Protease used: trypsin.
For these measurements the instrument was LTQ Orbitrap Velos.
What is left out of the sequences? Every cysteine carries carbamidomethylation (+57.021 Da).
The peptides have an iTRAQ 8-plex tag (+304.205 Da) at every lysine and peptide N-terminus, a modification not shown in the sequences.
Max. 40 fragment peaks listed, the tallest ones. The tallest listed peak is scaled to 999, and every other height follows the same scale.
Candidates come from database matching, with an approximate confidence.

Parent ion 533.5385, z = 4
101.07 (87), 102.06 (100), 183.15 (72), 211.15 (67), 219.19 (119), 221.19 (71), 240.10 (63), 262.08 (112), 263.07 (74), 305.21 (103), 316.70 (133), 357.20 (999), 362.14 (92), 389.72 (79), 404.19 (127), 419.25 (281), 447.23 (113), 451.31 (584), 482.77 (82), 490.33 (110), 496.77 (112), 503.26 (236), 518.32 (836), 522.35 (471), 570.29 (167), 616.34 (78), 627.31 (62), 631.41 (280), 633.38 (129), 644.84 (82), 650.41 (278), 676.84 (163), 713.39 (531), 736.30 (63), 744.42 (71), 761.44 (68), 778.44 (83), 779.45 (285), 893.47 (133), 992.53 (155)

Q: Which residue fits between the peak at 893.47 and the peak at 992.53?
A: Here the gap is 99.06, a match for valine (V) with its residue mass of 99.07.

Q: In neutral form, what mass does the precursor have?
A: 2130.125 Da, where the mass equals 4 times (m/z − 1.00728).

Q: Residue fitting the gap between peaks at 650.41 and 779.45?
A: A gap of 129.04 fits glutamate (E), residue mass 129.04.

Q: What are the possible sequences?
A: GGVIM[Oxidation]DVM[Oxidation]NVEQAK (very high, 99%)

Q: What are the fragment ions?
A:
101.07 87 imm. Q
102.06 100 imm. E
183.15 72 ?
211.15 67 ?
219.19 119 ?
221.19 71 ?
240.10 63 ?
262.08 112 internal M[Oxidation]N
263.07 74 internal M[Oxidation]D
305.21 103 ?
316.70 133 ?
357.20 999 ?
362.14 92 internal M[Oxidation]DV
389.72 79 ?
404.19 127 ?
419.25 281 b2
447.23 113 ?
451.31 584 y1
482.77 82 ?
490.33 110 a3
496.77 112 ?
503.26 236 ?
518.32 836 b3
522.35 471 y2
570.29 167 ?
616.34 78 ?
627.31 62 ?
631.41 280 b4
633.38 129 y3-NH3
644.84 82 ?
650.41 278 y3
676.84 163 ?
713.39 531 ?
736.30 63 ?
744.42 71 ?
761.44 68 y4-H2O
778.44 83 b5
779.45 285 y4
893.47 133 b6
992.53 155 b7

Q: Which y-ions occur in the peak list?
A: y1, y2, y3 and y4.

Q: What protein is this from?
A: pyridoxal 5'-phosphate synthase (glutamine hydrolyzing) (PHATRDRAFT_29885, B7G8H7), residues 32 to 45.

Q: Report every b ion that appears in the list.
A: b2, b3, b4, b5, b6 and b7.

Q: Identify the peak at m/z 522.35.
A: The peak at m/z 522.35 comes from y2, that is, the last 2 residues (AK), charge 1+.